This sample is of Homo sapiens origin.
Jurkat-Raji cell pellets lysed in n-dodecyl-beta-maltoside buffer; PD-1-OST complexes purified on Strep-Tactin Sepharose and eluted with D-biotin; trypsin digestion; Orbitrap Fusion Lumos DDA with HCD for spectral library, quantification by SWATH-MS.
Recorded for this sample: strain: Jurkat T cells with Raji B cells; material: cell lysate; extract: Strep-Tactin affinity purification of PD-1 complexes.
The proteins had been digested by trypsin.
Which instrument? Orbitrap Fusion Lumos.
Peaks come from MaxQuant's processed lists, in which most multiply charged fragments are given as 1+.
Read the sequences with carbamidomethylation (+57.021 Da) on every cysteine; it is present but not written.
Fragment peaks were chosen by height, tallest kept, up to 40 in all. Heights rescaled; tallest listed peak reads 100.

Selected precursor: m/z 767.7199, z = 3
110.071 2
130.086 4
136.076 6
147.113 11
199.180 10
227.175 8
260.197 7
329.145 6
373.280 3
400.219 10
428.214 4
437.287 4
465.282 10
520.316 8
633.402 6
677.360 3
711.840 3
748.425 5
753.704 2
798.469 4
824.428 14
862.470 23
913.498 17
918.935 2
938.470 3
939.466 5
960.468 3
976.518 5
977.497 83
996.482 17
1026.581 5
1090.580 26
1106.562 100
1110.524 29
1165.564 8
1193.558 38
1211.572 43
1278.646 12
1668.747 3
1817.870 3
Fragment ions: 147.113 is y1 | 260.197 is y2 | 373.280 is y3 | 862.470 is y8 | 1090.580 is y10 | 1211.572 is b13 | 130.086 is y1-NH3 | 798.469 is y8-CH4SO | 1026.581 is y10-CH4SO | 1193.558 is b13-H2O
Peptide: IDDGCVVPGAGAVEVAM(ox)AEALIK
ID confidence: toss-up, 60%
Observed mass: 2300.138 Da